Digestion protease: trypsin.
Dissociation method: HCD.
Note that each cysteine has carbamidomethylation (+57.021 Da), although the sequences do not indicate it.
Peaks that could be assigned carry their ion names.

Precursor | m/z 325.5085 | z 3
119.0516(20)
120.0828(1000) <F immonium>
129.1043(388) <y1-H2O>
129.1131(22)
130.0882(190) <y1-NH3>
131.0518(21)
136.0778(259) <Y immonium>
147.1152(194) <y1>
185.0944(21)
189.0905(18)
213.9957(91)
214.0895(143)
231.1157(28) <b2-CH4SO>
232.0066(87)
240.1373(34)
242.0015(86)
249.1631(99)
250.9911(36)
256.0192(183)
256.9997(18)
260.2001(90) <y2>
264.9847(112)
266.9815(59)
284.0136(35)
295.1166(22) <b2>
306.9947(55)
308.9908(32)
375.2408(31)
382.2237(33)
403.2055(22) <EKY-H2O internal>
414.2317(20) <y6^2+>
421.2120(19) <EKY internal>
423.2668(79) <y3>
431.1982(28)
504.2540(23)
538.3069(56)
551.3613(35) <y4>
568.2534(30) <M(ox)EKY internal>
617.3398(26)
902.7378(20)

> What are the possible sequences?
{"FM(ox)EKYIK": 0.99}

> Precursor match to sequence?
The error is +9.6 ppm relative to the theoretical m/z of 325.5054.

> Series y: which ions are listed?
y1, y2, y3, y4 and y6.

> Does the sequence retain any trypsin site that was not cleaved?
1; cleavage was missed after K4.